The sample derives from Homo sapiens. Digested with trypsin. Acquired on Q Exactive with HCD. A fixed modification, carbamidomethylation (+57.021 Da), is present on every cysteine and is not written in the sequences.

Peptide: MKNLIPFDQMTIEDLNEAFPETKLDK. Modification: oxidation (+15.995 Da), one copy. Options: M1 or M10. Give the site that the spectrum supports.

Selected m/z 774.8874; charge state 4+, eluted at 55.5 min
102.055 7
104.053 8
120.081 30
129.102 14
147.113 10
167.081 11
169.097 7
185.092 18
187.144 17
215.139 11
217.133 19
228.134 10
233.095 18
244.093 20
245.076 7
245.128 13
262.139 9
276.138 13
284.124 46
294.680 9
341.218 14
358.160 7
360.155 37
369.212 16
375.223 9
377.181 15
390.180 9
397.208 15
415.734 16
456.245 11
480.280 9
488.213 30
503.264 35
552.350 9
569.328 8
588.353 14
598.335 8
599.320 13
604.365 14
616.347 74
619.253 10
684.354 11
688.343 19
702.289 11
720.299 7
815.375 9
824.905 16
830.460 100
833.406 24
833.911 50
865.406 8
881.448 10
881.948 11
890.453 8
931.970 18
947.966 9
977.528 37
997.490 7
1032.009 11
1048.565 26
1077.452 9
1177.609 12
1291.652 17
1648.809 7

b2 at 276.138, b4 at 503.264 and b5 at 616.347 can be matched with the modification on M1, but not with it on M10. M1 carries the modification: M(ox)KNLIPFDQMTIEDLNEAFPETKLDK.

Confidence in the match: 0.99
Assigned peaks: Imm-E (102.055); Imm-M (104.053); Imm-F (120.081); y1-H2O (129.102); y1 (147.113); internal TI-CO (187.144); internal TI (215.139); internal PF-CO (217.133); internal NL (228.134); internal MT (233.095); internal DQ (244.093); internal ED (245.076); internal PF (245.128); y2 (262.139); b2 (276.138); internal NLI (341.218); internal IED (358.160); internal PFD (360.155); y3 (375.223); b3 (390.180); y7 2+ (415.734); internal PETK (456.245); internal PFDQ (488.213); b4 (503.264); b5-CH4SO (552.350); internal PETKL (569.328); a5 (588.353); b5-H2O (598.335); b5-NH3 (599.320); y5 (604.365); b5 (616.347); internal PFDQM (619.253); internal PETKLD (684.354); internal PFDQMT (720.299); y14 2+ (824.905); y7 (830.460); y15 2+ (881.448); y15 2+ M+1 (881.948); y16 2+ (931.970); y8 (977.528); y17 2+ (997.490); y9 (1048.565); y10 (1177.609); y11 (1291.652); y14 (1648.809)